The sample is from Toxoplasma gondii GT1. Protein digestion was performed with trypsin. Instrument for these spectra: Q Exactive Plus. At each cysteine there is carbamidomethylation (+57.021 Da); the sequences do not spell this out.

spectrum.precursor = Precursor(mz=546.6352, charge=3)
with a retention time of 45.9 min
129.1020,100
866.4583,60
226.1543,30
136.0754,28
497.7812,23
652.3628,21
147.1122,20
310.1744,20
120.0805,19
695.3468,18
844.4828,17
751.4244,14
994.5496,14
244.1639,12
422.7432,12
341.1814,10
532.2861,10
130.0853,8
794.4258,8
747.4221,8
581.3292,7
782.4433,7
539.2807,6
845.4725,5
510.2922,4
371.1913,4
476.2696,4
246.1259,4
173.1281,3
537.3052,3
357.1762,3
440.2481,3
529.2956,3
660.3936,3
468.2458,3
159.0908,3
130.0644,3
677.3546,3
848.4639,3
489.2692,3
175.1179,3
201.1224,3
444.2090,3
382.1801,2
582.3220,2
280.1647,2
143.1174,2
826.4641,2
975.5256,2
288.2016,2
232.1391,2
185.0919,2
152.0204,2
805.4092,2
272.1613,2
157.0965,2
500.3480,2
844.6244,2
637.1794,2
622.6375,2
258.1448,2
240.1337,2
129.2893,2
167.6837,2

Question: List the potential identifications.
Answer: KGQFAYVPSLASLEK
Assignment confidence: 99%

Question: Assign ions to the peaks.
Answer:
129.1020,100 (y1-H2O)
866.4583,60 (unknown)
226.1543,30 (unknown)
136.0754,28 (Imm-Y)
497.7812,23 (unknown)
652.3628,21 (unknown)
147.1122,20 (y1)
310.1744,20 (unknown)
120.0805,19 (Imm-F)
695.3468,18 (b6)
844.4828,17 (y8)
751.4244,14 (unknown)
994.5496,14 (unknown)
244.1639,12 (unknown)
422.7432,12 (y8++)
341.1814,10 (unknown)
532.2861,10 (b5)
130.0853,8 (y1-NH3)
794.4258,8 (b7)
747.4221,8 (y7)
581.3292,7 (unknown)
782.4433,7 (unknown)
539.2807,6 (unknown)
845.4725,5 (unknown)
510.2922,4 (unknown)
371.1913,4 (unknown)
476.2696,4 (y4)
246.1259,4 (unknown)
173.1281,3 (unknown)
537.3052,3 (unknown)
357.1762,3 (unknown)
440.2481,3 (unknown)
529.2956,3 (y5-H2O)
660.3936,3 (y6)
468.2458,3 (unknown)
159.0908,3 (unknown)
130.0644,3 (unknown)
677.3546,3 (unknown)
848.4639,3 (unknown)
489.2692,3 (unknown)
175.1179,3 (unknown)
201.1224,3 (unknown)
444.2090,3 (unknown)
382.1801,2 (unknown)
582.3220,2 (unknown)
280.1647,2 (unknown)
143.1174,2 (unknown)
826.4641,2 (y8-H2O)
975.5256,2 (unknown)
288.2016,2 (unknown)
232.1391,2 (unknown)
185.0919,2 (unknown)
152.0204,2 (unknown)
805.4092,2 (unknown)
272.1613,2 (internal SLA)
157.0965,2 (unknown)
500.3480,2 (unknown)
844.6244,2 (unknown)
637.1794,2 (unknown)
622.6375,2 (unknown)
258.1448,2 (y2-H2O)
240.1337,2 (unknown)
129.2893,2 (unknown)
167.6837,2 (unknown)

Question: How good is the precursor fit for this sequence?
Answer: Error +0.8 ppm vs. calculated m/z 546.6348.